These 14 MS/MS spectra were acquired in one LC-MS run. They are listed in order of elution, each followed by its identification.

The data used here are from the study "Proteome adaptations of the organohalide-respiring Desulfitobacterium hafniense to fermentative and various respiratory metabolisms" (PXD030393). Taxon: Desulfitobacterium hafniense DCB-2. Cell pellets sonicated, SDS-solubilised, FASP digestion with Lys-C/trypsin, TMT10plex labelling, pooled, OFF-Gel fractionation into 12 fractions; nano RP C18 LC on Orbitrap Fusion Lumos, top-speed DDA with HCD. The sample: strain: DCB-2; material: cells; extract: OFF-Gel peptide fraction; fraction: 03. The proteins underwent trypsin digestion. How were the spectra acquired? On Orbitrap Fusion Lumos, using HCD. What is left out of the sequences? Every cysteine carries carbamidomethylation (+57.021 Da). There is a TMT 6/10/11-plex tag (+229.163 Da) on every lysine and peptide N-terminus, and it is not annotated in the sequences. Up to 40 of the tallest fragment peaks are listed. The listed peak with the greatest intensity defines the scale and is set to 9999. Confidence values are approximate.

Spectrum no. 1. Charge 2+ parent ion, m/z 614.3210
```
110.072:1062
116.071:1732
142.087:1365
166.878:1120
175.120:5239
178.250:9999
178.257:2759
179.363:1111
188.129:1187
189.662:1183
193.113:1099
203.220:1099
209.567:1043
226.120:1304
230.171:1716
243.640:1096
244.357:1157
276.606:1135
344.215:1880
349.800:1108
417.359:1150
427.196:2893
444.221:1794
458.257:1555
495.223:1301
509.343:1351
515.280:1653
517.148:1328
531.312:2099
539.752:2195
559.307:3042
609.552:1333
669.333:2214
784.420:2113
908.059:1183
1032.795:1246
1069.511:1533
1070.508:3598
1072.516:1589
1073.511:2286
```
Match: NNTPQPGDR, probability 0.95
Measured neutral mass: 1226.627 Da
Interpreted peaks:
y(1) 175.12
tag ion 230.17
b(1) 344.22
y(4)-NH3 427.20
y(4) 444.22
b(2) 458.26
int(PQPGD) 495.22
a(3) 531.31
b(3) 559.31
y(6) 669.33
b(5) 784.42

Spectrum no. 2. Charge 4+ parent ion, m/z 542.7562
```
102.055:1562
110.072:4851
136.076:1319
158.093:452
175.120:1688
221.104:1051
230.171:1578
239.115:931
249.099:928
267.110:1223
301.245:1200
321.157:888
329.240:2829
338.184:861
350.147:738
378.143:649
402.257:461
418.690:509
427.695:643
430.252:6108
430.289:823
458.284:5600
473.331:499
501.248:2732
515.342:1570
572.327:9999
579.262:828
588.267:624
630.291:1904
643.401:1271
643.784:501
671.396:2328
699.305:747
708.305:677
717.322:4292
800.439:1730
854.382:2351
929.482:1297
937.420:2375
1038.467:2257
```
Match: VENVEEHTM[Oxidation]HSEYYR, probability 0.99
Measured neutral mass: 2166.996 Da
Interpreted peaks:
imm(E) 102.06
imm(H) 110.07
imm(Y) 136.08
y(1)-NH3 158.09
y(1) 175.12
int(HT-H2O) 221.10
tag ion 230.17
int(HT) 239.12
int(EH-H2O) 249.10
int(EH) 267.11
a(1) 301.25
y(2)-NH3 321.16
b(1) 329.24
y(2) 338.18
y(6)-H2O++ 418.69
y(6)++ 427.70
a(2) 430.29
b(2) 458.28
y(3) 501.25
b(3) 572.33
y(4) 630.29
a(4) 643.40
b(4) 671.40
y(5) 717.32
b(5) 800.44
y(6) 854.38
b(6) 929.48
y(7)-CH4SO 937.42
y(8)-CH4SO 1038.47

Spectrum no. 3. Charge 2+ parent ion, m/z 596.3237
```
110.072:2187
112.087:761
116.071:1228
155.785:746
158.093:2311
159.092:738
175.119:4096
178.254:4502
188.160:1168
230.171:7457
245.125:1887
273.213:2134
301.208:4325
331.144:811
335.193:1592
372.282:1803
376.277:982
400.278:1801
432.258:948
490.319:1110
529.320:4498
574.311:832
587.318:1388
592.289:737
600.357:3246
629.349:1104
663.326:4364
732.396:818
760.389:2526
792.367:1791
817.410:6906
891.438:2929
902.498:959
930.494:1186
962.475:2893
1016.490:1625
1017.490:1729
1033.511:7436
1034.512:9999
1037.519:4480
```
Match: AVEACGLSR, probability 0.99
Measured neutral mass: 1190.633 Da
Interpreted peaks:
imm(R-NH3) 112.09
y(1)-NH3 158.09
y(1) 175.12
tag ion 230.17
y(2)-NH3 245.13
a(1) 273.21
b(1) 301.21
int(CGL) 331.14
a(2) 372.28
b(2) 400.28
y(4) 432.26
b(3) 529.32
precursor-H2O++ 587.32
y(5) 592.29
b(4) 600.36
y(6) 663.33
a(5) 732.40
b(5) 760.39
y(7) 792.37
b(6) 817.41
y(8) 891.44
a(7) 902.50
b(7) 930.49

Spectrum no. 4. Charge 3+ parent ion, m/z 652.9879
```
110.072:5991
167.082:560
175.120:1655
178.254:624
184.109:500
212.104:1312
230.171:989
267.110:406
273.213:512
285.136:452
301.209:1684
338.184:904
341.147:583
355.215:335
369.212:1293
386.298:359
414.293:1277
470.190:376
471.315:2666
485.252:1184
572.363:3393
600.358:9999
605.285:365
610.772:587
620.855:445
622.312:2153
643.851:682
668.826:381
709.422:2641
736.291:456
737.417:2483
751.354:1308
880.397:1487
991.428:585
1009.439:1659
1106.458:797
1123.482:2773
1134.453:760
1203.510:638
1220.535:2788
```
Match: ALGEHPNEEEHFYR, probability 0.99
Measured neutral mass: 1955.942 Da
Interpreted peaks:
imm(H) 110.07
y(1) 175.12
int(PN-CO) 184.11
int(PN) 212.10
tag ion 230.17
int(EH) 267.11
a(1) 273.21
int(HF) 285.14
b(1) 301.21
y(2) 338.18
int(PNE) 341.15
b(5)++ 369.21
a(2) 386.30
b(2) 414.29
int(PNEE) 470.19
b(3) 471.32
y(3) 485.25
a(4) 572.36
b(4) 600.36
y(4)-NH3 605.29
y(9)++ 610.77
y(4) 622.31
a(5) 709.42
int(PNEEEH) 736.29
b(5) 737.42
y(5) 751.35
y(6) 880.40
y(7)-H2O 991.43
y(7) 1009.44
y(8)-NH3 1106.46
y(8) 1123.48
y(9)-NH3 1203.51
y(9) 1220.54

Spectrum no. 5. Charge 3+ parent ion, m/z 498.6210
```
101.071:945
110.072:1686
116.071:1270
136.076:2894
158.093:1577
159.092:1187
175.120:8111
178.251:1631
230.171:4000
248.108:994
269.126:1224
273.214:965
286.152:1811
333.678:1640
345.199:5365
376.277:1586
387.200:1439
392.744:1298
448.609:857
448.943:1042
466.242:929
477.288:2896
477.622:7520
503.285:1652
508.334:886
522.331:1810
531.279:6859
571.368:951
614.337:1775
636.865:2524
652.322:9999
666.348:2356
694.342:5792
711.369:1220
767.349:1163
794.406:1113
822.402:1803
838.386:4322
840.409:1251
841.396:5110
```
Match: IIDKDM[Oxidation]ER, probability 0.90
Measured neutral mass: 1492.841 Da
Interpreted peaks:
y(1)-NH3 158.09
y(1) 175.12
tag ion 230.17
y(2)-H2O 286.15
y(3)-CH4SO 387.20
precursor-CH4SO+++ 477.29
b(5)++ 522.33
b(3) 571.37

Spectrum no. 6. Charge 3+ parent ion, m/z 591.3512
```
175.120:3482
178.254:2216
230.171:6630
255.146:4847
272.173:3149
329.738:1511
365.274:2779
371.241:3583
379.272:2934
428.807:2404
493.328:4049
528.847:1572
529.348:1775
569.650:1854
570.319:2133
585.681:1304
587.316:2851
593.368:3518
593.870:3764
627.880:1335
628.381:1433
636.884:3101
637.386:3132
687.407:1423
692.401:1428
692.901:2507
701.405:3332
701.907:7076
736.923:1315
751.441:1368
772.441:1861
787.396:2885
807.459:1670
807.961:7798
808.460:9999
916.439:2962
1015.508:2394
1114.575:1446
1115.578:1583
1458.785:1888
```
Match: AKVVEAESEVPR, probability 0.99
Measured neutral mass: 1771.032 Da
Interpreted peaks:
y(1) 175.12
tag ion 230.17
y(2)-NH3 255.15
y(2) 272.17
b(2)++ 329.74
y(3) 371.24
b(3)++ 379.27
b(4)++ 428.81
b(5)++ 493.33
b(6)++ 528.85
b(6)++ isotope 529.35
y(5) 587.32
b(7)++ 593.37
b(7)++ isotope 593.87
b(8)-H2O++ 627.88
b(8)-H2O++ isotope 628.38
b(8)++ 636.88
b(8)++ isotope 637.39
b(9)-H2O++ 692.40
b(9)++ 701.41
y(7) 787.40
y(8) 916.44
y(9) 1015.51
y(10) 1114.58
y(10) isotope 1115.58

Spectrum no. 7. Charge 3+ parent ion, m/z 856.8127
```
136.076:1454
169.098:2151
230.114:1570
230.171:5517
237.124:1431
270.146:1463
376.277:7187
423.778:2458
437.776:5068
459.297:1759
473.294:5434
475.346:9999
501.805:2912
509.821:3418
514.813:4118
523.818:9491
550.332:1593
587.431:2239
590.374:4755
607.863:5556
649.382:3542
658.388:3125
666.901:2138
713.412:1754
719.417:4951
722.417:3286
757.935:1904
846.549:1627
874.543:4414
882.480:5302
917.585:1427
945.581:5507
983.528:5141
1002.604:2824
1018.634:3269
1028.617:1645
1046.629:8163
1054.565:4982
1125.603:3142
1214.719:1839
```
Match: KTGEATPATQAATYEDVK, probability 0.99
Measured neutral mass: 2567.416 Da
Interpreted peaks:
imm(Y) 136.08
int(PA) 169.10
int(TQ) 230.11
tag ion 230.17
int(ATP) 270.15
y(1) 376.28
b(4)++ 437.78
b(5)++ 473.29
y(2) 475.35
b(6)-H2O++ 514.81
b(6)++ 523.82
b(1) 587.43
y(3) 590.37
b(8)++ 607.86
b(9)-H2O++ 649.38
b(9)++ 658.39
b(10)-H2O++ 713.41
y(4) 719.42
b(10)++ 722.42
b(11)++ 757.94
a(4) 846.55
b(4) 874.54
y(5) 882.48
a(5) 917.59
b(5) 945.58
y(6) 983.53
a(6) 1018.63
b(6)-H2O 1028.62
b(6) 1046.63
y(7) 1054.57
y(8) 1125.60
b(8) 1214.72

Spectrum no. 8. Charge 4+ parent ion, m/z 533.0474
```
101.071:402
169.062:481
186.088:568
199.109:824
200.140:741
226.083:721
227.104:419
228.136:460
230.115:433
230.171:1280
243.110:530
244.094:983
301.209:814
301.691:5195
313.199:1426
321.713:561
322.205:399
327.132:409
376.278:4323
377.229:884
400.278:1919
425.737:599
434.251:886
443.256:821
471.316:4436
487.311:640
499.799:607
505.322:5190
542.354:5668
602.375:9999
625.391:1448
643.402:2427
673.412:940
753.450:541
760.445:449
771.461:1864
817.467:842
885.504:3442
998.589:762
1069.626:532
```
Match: AVAATQNIANEGSAPEK, probability 0.99
Measured neutral mass: 2128.160 Da
Interpreted peaks:
imm(Q) 101.07
int(AN) 186.09
int(PE-CO) 199.11
int(NI-CO) 200.14
int(NE-H2O) 226.08
int(PE) 227.10
int(NI) 228.14
int(TQ) 230.12
tag ion 230.17
int(QN) 243.11
int(NE) 244.09
b(1) 301.21
y(3)++ 301.69
y(1) 376.28
b(2) 400.28
b(3) 471.32
y(2)-H2O 487.31
y(2) 505.32
b(4) 542.35
y(3) 602.38
b(5)-H2O 625.39
b(5) 643.40
y(4) 673.41
b(6)-H2O 753.45
y(5) 760.45
b(6) 771.46
y(6) 817.47
b(7) 885.50
b(8) 998.59
b(9) 1069.63

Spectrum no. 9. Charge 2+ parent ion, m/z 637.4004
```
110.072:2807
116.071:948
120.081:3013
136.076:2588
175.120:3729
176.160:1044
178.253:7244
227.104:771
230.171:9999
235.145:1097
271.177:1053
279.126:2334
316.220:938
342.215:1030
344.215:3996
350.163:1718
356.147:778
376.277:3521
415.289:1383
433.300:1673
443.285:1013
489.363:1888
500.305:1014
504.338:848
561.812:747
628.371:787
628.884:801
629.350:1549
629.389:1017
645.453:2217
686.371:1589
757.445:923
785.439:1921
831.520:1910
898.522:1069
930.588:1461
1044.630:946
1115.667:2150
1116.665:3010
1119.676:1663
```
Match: NVGEGVLK, probability 0.99
Measured neutral mass: 1272.786 Da
Interpreted peaks:
tag ion 230.17
a(1) 316.22
b(1) 344.22
y(1) 376.28
a(2) 415.29
b(2) 443.29
y(2) 489.36
b(3) 500.31
precursor-NH3++ 628.88
b(4) 629.35
precursor-NH3++ isotope 629.39
y(4) 645.45
b(5) 686.37
a(6) 757.45
b(6) 785.44
y(6) 831.52
b(7) 898.52
y(7) 930.59

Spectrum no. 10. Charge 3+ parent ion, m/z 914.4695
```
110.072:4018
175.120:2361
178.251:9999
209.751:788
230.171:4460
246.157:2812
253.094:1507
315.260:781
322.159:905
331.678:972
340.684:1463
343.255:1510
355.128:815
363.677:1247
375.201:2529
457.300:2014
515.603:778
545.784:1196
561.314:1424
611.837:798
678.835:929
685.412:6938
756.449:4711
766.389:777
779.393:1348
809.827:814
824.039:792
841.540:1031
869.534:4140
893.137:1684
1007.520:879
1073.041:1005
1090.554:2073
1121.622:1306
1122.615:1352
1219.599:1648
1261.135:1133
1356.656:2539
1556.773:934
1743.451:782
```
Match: LNLDAIHDTVHEM[Oxidation]CKDEAR, probability 0.99
Measured neutral mass: 2740.387 Da
Interpreted peaks:
imm(H) 110.07
y(1) 175.12
tag ion 230.17
y(2) 246.16
int(HD) 253.09
a(1) 315.26
b(1) 343.26
y(3) 375.20
b(2) 457.30
b(8)++ 561.31
b(9)++ 611.84
b(4) 685.41
b(5) 756.45
a(6) 841.54
b(6) 869.53
precursor-CH4SO+++ 893.14
y(6) 1007.52
y(7)-CH4SO 1090.55
b(8) 1121.62
y(8)-CH4SO 1219.60
y(9)-CH4SO 1356.66
y(11)-CH4SO 1556.77

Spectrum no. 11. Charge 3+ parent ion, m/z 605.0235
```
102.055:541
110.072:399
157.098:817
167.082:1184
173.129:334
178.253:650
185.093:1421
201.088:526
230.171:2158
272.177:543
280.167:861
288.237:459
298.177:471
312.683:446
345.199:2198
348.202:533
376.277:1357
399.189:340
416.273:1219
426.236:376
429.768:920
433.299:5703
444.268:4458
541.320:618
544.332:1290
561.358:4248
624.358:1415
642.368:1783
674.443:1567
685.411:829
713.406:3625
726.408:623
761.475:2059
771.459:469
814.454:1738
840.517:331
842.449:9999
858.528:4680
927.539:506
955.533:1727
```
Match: DVPTAEIPSLQGK, probability 0.99
Measured neutral mass: 1812.049 Da
Interpreted peaks:
imm(E) 102.06
int(PS-CO) 157.10
int(PS-H2O) 167.08
int(PS) 185.09
int(AE) 201.09
tag ion 230.17
int(VPT-H2O) 280.17
int(VPT) 298.18
b(1) 345.20
y(1) 376.28
int(PTAE) 399.19
a(2) 416.27
int(PSLQ) 426.24
y(6)++ 429.77
y(2) 433.30
b(2) 444.27
b(3) 541.32
y(3)-NH3 544.33
y(3) 561.36
b(4)-H2O 624.36
b(4) 642.37
y(4) 674.44
a(5) 685.41
b(5) 713.41
y(5) 761.48
a(6) 814.45
y(6)-H2O 840.52
b(6) 842.45
y(6) 858.53
a(7) 927.54
b(7) 955.53

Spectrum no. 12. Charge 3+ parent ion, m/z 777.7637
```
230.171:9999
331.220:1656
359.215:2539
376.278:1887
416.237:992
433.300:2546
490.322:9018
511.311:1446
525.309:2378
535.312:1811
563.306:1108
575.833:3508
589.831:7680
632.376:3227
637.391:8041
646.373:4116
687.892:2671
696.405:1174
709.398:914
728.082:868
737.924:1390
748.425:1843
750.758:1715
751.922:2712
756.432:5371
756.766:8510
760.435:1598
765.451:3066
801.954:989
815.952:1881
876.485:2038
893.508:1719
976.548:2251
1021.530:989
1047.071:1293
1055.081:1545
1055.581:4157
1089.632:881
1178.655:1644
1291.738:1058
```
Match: EGFKEELM[Oxidation]QQFGGK, probability 0.99
Measured neutral mass: 2330.269 Da
Interpreted peaks:
tag ion 230.17
a(1) 331.22
b(1) 359.22
y(1) 376.28
b(2) 416.24
y(2) 433.30
y(3) 490.32
b(5)++ 525.31
a(3) 535.31
b(3) 563.31
b(6)++ 589.83
y(4) 637.39
b(7)++ 646.37
y(5)-NH3 748.43
precursor-CH4SO+++ 756.43
precursor-CH4SO+++ isotope 756.77
y(5) 765.45
y(6)-NH3 876.49
y(6) 893.51
y(7)-CH4SO 976.55
y(8)-CH4SO 1089.63
b(6) 1178.66
b(7) 1291.74

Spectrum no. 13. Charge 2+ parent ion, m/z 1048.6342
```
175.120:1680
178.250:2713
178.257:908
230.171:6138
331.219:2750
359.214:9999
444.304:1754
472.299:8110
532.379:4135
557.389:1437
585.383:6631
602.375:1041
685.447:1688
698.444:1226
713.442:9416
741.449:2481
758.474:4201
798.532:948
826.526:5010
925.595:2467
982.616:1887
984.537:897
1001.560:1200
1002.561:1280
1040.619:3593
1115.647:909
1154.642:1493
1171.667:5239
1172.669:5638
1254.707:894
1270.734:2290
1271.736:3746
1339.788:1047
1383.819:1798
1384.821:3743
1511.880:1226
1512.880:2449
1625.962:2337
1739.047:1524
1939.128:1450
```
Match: ELLQLVGINEPEKR, probability 0.99
Measured neutral mass: 2095.254 Da
Interpreted peaks:
y(1) 175.12
tag ion 230.17
a(1) 331.22
b(1) 359.21
a(2) 444.30
b(2) 472.30
y(2) 532.38
a(3) 557.39
b(3) 585.38
a(4) 685.45
b(4) 713.44
y(4)-NH3 741.45
y(4) 758.47
a(5) 798.53
b(5) 826.53
b(6) 925.60
b(7) 982.62
y(6)-NH3 984.54
y(6) 1001.56
y(6) isotope 1002.56
y(8)-NH3 1154.64
y(8) 1171.67
y(8) isotope 1172.67
y(9) 1270.73
y(10) 1383.82
y(11) 1511.88

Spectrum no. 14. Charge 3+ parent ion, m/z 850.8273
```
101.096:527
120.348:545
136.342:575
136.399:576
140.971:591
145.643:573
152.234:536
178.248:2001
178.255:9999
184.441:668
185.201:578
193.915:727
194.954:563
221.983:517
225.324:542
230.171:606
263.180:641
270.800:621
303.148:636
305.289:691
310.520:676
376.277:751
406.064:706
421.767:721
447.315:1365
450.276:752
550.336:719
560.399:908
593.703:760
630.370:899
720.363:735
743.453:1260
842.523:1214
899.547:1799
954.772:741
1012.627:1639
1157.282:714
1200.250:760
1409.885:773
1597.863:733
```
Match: TEGLLVGISSGAAAYAATQIAK, probability 0.90
Measured neutral mass: 2549.460 Da
Interpreted peaks:
tag ion 230.17
y(1) 376.28
y(6)-H2O++ 421.77
y(2) 447.32
y(3) 560.40
b(4) 630.37
b(5) 743.45
b(6) 842.52
b(7) 899.55
b(8) 1012.63